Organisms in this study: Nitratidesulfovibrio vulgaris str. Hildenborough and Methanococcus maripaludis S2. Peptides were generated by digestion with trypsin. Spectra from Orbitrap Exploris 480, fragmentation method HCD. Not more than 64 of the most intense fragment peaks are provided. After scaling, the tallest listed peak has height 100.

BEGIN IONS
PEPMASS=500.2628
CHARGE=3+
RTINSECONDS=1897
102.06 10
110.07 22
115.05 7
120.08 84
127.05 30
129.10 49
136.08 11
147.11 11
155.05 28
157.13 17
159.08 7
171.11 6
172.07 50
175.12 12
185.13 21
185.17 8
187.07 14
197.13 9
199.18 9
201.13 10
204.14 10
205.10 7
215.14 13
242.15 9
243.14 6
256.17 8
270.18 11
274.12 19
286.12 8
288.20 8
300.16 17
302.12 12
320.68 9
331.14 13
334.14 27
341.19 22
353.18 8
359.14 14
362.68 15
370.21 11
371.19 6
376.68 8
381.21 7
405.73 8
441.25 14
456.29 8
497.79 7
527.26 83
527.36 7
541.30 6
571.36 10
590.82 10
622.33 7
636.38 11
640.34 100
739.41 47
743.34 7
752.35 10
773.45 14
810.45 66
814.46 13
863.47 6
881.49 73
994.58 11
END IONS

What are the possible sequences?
{"GNFGEIAAVLGEHGK": 0.99}

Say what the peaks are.
147.11 is y1 +K, 204.14 is y2 +G, 341.19 is y3 +H, 527.26 is y5 +GE, 640.34 is y6 +L, 320.68 is y6^2+, 739.41 is y7 +V, 370.21 is y7^2+, 810.45 is y8 +A, 405.73 is y8^2+, 881.49 is y9 +A, 441.25 is y9^2+, 994.58 is y10 +I, 497.79 is y10^2+, 590.82 is y12^2+ +GE, 172.07 is b2 +GN, 129.10 is y1-18, 622.33 is y6-18, 863.47 is y9-18, 155.05 is b2-17, 302.12 is b3-17, 359.14 is b4-17, 743.34 is b8-17, 157.13 is internal IA-28, 159.08 is internal GE-28, 171.11 is internal AV, 185.13 is internal IA, 187.07 is internal GE, 205.10 is internal FG, 215.14 is internal EI-28, 242.15 is internal AAV, 243.14 is internal EI, 256.17 is internal IAA, 270.18 is internal VLG, 300.16 is internal GEI, 334.14 is internal FGE, 371.19 is internal GEIA, 102.06 is imm E, 110.07 is imm H, 120.08 is imm F

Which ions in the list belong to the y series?
y1, y2, y3, y5, y6, y7, y8, y9, y10 and y12.

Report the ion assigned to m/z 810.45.
The peak at m/z 810.45 is the ion y8, which here means the last 8 residues (AVLGEHGK), charge 1+.

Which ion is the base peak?
The signal at m/z 640.34 corresponds to y6, namely the last 6 residues (LGEHGK), charge 1+.